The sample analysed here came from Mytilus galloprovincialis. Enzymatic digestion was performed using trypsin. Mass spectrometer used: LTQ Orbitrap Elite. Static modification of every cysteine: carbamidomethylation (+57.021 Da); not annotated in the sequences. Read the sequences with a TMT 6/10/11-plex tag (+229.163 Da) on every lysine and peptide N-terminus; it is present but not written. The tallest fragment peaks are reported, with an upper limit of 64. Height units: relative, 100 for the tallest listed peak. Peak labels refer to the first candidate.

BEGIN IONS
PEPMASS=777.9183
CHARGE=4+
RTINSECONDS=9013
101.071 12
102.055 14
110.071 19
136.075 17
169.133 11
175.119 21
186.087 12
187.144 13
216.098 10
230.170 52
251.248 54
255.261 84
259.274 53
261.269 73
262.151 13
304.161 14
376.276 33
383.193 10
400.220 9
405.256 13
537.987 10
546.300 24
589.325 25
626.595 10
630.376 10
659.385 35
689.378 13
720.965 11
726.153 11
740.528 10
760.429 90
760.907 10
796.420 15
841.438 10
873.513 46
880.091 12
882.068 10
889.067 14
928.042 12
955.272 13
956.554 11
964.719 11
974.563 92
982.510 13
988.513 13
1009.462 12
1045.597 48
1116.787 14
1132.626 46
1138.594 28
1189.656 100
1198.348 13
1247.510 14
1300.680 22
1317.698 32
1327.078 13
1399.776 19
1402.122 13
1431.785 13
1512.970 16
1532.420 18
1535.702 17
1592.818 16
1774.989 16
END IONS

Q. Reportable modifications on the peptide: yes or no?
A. Modifications to report: none.

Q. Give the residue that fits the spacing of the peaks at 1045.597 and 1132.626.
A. For a gap of 87.029, the match is serine (S), with residue mass 87.032.

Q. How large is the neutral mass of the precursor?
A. A neutral mass of 3107.644 Da follows from (m/z − 1.00728) × 4.

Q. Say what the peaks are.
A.
101.071  Imm-Q
102.055  Imm-E
175.119  y1
186.087  int QG
216.098  int SQ
230.170  tag ion
262.151  y2
383.193  int PVEG
400.220  int ALSQ
546.300  y5
659.385  y6
760.429  y7
760.907  b13²⁺
796.420  b14²⁺
841.438  b6
873.513  y8
956.554  y9-H2O
974.563  y9
1045.597  y10
1132.626  y11
1189.656  y12
1300.680  y13-NH3

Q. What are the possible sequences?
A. APDRGDVPTPVEGALSQGSATLTLNAVSR [secure, 99%]

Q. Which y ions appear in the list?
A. y1, y2, y5, y6, y7, y8, y9, y10, y11 and y12.

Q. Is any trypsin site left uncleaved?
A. 1, C-terminal to R4.

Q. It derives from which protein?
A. Heparan sulfate proteoglycan 2 (Perlecan) (MGAL_10B066868, A0A8B6E7A6), residues 471 to 499.

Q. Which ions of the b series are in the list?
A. b6, b13 and b14.